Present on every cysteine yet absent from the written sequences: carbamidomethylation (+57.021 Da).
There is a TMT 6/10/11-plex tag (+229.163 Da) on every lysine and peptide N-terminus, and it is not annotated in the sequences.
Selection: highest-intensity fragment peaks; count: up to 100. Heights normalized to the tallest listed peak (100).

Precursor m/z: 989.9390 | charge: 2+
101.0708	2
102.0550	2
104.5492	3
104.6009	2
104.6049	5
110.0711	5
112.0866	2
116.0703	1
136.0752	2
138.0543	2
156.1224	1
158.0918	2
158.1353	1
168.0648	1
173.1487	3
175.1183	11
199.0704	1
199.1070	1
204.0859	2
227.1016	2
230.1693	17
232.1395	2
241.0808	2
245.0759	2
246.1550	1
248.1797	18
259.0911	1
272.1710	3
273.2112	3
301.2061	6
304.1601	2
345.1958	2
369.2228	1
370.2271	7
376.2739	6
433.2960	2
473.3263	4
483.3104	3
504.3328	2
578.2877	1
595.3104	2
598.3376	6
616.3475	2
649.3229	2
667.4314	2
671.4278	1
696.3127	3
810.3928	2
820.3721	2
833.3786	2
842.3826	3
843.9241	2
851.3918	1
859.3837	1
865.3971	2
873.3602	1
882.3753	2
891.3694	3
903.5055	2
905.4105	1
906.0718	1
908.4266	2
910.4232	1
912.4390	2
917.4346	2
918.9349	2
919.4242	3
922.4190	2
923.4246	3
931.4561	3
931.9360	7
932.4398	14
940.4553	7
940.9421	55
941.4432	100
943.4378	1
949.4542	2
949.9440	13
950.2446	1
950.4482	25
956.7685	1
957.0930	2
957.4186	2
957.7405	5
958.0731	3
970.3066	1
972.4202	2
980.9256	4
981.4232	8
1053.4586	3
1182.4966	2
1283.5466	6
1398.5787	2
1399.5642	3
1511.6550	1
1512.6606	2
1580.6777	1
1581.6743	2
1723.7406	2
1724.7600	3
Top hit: AS(+79.97)LDTEMGSEASGSTAR (99%)
Modifications: phosphorylation on S2; Formula: C72[13C]4H129N21[15N]O35PS; Share of listed intensity explained: 53%; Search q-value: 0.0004; Protein: Rho GTPase-activating protein 39 isoform X1 (arhgap46b, A0AC58IN57); Location: 477-493; Taxon: Danio rerio; Measured neutral mass: 1977.863 Da
Assigned peaks: 102.06: Imm-E, 112.09: Imm-R-NH3, 158.09: y1-NH3+, 175.12: y1+, 230.17: whole tag, 246.16: y2+, 273.21: a1+, 301.21: b1+, 370.23: b2-H3PO4+, 483.31: b3-H3PO4+, 578.29: y6+, 598.34: b4-H3PO4+, 649.32: y7+, 696.31: b4+, 865.40: y9+, 922.42: y10+, 940.94: prec-H3PO4++, 941.44: prec-H3PO4++ isotope, 980.93: prec-H2O++, 981.42: prec-NH3++, 1053.46: y11+, 1182.50: y12+, 1283.55: y13+, 1398.58: y14+, 1511.66: y15+, 1512.66: y15+ isotope, 1580.68: y16-H3PO4+

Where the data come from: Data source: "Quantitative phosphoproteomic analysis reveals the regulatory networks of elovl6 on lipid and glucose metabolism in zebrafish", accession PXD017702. The analysed material came from Danio rerio. The study asks how loss of the fatty acid elongase elovl6 rewires lipid and glucose metabolism in zebrafish liver. Livers of wild-type and elovl6 knockout fish (three fish pooled per sample, three samples per genotype) were analysed by transcriptomics, TMT proteomics and TMT phosphoproteomics. These runs are high-pH fractions of one TMT-labelled, phosphopeptide-enriched pool holding both genotypes. Proteolytic enzyme: trypsin. Tandem mass spectra were obtained on Q Exactive Plus by means of HCD fragmentation.